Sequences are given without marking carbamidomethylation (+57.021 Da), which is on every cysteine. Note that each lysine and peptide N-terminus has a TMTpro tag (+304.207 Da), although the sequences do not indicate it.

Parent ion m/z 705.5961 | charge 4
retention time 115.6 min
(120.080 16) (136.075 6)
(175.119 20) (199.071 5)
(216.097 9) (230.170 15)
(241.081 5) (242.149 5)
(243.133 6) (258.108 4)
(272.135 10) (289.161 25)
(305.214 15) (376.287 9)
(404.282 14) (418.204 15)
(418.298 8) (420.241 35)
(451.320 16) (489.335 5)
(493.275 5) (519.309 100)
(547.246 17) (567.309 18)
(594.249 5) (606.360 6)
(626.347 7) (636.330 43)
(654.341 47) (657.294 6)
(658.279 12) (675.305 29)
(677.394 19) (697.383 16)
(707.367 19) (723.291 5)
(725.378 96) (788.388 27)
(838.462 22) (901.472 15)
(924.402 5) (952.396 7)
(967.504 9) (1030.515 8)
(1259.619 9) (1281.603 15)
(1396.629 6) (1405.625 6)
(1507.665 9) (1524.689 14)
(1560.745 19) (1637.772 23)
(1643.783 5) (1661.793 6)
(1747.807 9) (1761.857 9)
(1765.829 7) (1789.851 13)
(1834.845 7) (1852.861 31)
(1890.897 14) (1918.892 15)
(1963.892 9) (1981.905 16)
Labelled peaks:
120.080	imm(F)
175.119	y1
216.097	internal SQ
242.149	internal QL
243.133	internal LE
258.108	internal QE
272.135	y2-NH3
289.161	y2
305.214	whole tag
418.204	y3
420.241	b1
547.246	y4
567.309	b2
626.347	a3
636.330	b3-H2O
654.341	b3
657.294	y5-H2O
658.279	y5-NH3
675.305	y5
697.383	a4
707.367	b4-H2O
725.378	b4
788.388	y6
838.462	b5
901.472	y7
967.504	b6
1030.515	y8
1259.619	y10
1396.629	y11
1507.665	y12-NH3
1524.689	y12
1560.745	b11
1637.772	y13
1643.783	b12-H2O
1661.793	b12
1747.807	y14-H2O
1761.857	a13
1765.829	y14
1789.851	b13
1834.845	y15-H2O
1852.861	y15
1890.897	a14
1918.892	b14
1963.892	y16-H2O
1981.905	y16
Possible peptides:
1. DFSALESQLQDTQELLQEENR with a sodium ion in place of a proton (+21.982 Da); the site is not settled [0.90]
From protein: Myosin-9 (Myh9, Q8VDD5)
Protein positions: 1302-1322
Species: Mus musculus
Precursor neutral mass: 2818.355 Da

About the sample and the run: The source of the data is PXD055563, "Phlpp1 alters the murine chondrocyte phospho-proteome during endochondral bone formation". Material from Mus musculus was analysed. The sample: material: chondrocytes; extract: total protein (unenriched); fraction: 05. Proteins were digested with trypsin. The spectra were recorded on Orbitrap Fusion Lumos.